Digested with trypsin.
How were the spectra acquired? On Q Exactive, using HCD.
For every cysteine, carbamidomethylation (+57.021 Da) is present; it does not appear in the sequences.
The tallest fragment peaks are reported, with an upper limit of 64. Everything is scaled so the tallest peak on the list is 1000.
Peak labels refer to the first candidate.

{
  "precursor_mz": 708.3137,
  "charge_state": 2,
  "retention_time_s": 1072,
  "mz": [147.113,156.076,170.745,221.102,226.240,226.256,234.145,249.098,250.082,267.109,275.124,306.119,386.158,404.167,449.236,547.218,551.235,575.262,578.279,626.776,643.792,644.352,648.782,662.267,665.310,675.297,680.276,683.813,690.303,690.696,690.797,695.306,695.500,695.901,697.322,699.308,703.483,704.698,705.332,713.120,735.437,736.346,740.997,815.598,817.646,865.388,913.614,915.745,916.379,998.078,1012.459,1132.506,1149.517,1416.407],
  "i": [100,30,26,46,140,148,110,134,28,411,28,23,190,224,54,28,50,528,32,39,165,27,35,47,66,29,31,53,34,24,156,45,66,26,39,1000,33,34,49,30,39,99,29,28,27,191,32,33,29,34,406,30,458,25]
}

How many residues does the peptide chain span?
Its length is 13 residues.

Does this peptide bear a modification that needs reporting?
No.

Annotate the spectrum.
699.308: precursor-18^2+; 575.262: y11^2+; 1149.517: y11; 267.109: b2; 1012.459: y10; 404.167: b3; 865.388: y9; 386.158: b3-18; 643.792: y12^2+; 249.098: b2-18; 234.145: y2; 147.113: y1; 736.346: y8; 665.310: y7; 449.236: y5; 551.235: b4; 662.267: b5-18; 578.279: y6; 680.276: b5; 547.218: b10-18^2+; 275.124: HH internal

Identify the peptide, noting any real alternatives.
EHHFEASESGASK (99%)

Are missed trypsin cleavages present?
No missed cleavages.